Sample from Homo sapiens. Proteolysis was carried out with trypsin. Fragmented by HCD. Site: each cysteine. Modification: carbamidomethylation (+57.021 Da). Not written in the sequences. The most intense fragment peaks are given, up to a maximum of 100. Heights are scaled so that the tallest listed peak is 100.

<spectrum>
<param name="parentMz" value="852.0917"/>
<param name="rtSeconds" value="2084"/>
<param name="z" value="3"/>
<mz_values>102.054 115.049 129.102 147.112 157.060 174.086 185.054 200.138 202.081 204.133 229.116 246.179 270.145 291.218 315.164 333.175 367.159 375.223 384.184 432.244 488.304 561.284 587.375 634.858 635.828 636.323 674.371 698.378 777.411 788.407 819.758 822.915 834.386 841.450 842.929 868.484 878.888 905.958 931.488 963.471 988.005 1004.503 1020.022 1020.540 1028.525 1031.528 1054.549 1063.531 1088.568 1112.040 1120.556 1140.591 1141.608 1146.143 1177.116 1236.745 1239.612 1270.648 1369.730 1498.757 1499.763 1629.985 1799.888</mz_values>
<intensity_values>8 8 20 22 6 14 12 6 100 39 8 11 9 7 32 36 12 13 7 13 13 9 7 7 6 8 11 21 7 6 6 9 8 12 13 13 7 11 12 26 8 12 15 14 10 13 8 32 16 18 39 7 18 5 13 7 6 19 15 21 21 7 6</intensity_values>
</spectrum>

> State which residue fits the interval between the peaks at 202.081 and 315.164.
The separation is 113.083, consistent with leucine or isoleucine (L/I) at residue mass 113.084.

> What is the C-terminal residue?
K, lysine.

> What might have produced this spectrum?
SNLNSLDEQEGVKSGM(+15.99)YVVIEVK
Certainty: 0.99

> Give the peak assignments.
E immonium	102.054
y_1-H2O	129.102
y_1	147.112
a_2	174.086
b_2-NH3	185.054
b_2	202.081
LD internal	229.116
y_2	246.179
b_3	315.164
y_3	375.223
y_4	488.304
y_5	587.375
y_14(2+)	777.411
y_15(2+)	841.450
y_16(2+)	905.958
y_17(2+)	963.471
y_18(2+)	1020.022
y_19-CH4SO(2+)	1031.528
y_19(2+)	1063.531
y_20-NH3(2+)	1112.040
y_20(2+)	1120.556
y_10	1140.591

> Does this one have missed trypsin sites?
Yes, 1: after K13.